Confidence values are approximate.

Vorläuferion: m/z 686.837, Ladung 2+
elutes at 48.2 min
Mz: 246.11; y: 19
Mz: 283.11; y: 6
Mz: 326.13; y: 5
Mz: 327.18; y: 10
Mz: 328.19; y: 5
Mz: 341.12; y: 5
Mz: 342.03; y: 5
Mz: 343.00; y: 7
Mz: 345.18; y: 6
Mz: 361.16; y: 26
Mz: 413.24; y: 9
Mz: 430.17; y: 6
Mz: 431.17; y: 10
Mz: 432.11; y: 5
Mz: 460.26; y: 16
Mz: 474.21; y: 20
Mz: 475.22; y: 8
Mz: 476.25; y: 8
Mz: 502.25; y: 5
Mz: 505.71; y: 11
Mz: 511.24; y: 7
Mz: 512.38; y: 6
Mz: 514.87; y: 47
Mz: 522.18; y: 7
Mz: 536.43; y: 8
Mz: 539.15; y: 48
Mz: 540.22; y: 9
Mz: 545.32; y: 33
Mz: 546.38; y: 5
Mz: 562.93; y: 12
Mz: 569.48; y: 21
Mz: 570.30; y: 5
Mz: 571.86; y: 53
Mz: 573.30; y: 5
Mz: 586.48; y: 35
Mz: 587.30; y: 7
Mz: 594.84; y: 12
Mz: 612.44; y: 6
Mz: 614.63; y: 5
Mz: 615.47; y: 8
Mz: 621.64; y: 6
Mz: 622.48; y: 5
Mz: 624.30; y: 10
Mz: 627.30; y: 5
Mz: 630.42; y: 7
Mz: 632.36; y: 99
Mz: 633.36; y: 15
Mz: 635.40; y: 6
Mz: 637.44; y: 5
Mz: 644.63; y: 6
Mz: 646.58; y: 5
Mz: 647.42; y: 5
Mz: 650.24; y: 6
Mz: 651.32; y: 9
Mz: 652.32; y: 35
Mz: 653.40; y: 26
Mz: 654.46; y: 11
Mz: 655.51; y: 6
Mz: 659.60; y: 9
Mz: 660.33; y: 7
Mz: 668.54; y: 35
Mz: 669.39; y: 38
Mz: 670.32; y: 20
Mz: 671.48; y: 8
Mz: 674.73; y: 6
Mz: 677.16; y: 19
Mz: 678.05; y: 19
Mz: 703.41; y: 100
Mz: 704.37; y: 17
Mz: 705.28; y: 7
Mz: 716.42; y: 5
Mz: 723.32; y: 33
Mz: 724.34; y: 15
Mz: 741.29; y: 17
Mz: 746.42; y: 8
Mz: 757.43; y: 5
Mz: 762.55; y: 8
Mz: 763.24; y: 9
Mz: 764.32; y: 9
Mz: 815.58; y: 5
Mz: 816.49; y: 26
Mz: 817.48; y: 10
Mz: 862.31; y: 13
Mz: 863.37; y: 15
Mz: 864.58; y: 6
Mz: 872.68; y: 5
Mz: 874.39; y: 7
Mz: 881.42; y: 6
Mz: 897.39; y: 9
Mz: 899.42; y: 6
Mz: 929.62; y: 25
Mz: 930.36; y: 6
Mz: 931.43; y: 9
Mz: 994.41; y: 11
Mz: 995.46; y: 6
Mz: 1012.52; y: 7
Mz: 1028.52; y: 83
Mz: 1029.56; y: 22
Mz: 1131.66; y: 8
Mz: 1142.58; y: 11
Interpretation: ETNPDLASAIDAR (prob. 0.99)
Modified residues: none
Calculated mass: 1371.6630 Da
Bonds covered: 10 of 12
Observed mass: 1371.659 Da
Order not fixed by the main ion series: E1-T2, A12-R13
What each peak is: 246.11: y2; 361.16: y3; 474.21: y4; 545.32: y5; 632.36: y6; 703.41: y7; 816.49: y8; 931.43: y9; 1028.52: y10; 514.87: y10²⁺; 1142.58: y11; 571.86: y11²⁺; 345.18: b3; 741.29: b7; 899.42: b9; 1012.52: b10; 327.18: b3-H2O; 539.15: b5-H2O; 652.32: b6-H2O; 723.32: b7-H2O; 881.42: b9-H2O; 994.41: b10-H2O; 475.22: y4 13C; 546.38: y5 13C; 633.36: y6 13C; 704.37: y7 13C; 817.48: y8 13C; 1029.56: y10 13C

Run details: Proteins were digested with trypsin. Instrument = LTQ Orbitrap Velos; fragmentation = CID. Expect fragment mass errors of up to 0.5 m/z.